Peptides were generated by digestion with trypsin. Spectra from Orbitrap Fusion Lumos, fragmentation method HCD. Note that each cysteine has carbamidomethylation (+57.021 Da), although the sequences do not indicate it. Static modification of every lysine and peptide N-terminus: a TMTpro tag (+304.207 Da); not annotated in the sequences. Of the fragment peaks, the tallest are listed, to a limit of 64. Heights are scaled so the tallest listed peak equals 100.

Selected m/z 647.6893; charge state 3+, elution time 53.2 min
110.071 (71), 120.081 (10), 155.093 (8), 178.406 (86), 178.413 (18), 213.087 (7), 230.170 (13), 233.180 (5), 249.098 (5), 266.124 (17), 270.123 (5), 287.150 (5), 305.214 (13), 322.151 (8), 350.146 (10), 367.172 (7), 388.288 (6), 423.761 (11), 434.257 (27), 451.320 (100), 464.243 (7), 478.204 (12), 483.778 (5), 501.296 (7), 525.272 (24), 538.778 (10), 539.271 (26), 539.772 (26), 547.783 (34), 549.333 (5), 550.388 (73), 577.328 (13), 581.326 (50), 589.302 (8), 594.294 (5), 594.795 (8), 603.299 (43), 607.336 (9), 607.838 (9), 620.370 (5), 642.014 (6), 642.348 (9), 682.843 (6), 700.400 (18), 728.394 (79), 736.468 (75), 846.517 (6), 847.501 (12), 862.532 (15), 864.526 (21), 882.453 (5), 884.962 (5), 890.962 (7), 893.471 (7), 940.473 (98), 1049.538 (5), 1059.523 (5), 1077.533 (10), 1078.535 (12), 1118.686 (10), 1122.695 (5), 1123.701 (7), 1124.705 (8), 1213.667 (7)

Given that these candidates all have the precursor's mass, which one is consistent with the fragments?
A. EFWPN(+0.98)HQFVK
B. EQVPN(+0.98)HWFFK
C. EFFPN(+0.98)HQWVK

It is C, EFFPN(+0.98)HQWVK.

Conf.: 98%
Peak annotations:
451.32	y1
550.39	y2
736.47	y3
864.53	y4
501.30	y5^2+
1213.67	y7
607.34	y7^2+
434.26	b1
581.33	b2
728.39	b3
940.47	b5
1077.53	b6
539.27	b6^2+
603.30	b7^2+
846.52	y4-H2O
847.50	y4-NH3
1059.52	b6-H2O
594.29	b7-H2O^2+
700.40	a3
1049.54	a6
642.01	parent-NH3^3+
213.09	internal PN(+0.98)
266.12	internal HQ
350.15	internal PN(+0.98)H
478.20	internal PN(+0.98)HQ
110.07	imm H
120.08	imm F
305.21	tag ion
539.77	b6^2+ M+1
607.84	y7^2+ M+1
642.35	parent-NH3^3+ M+1
1078.54	b6 M+1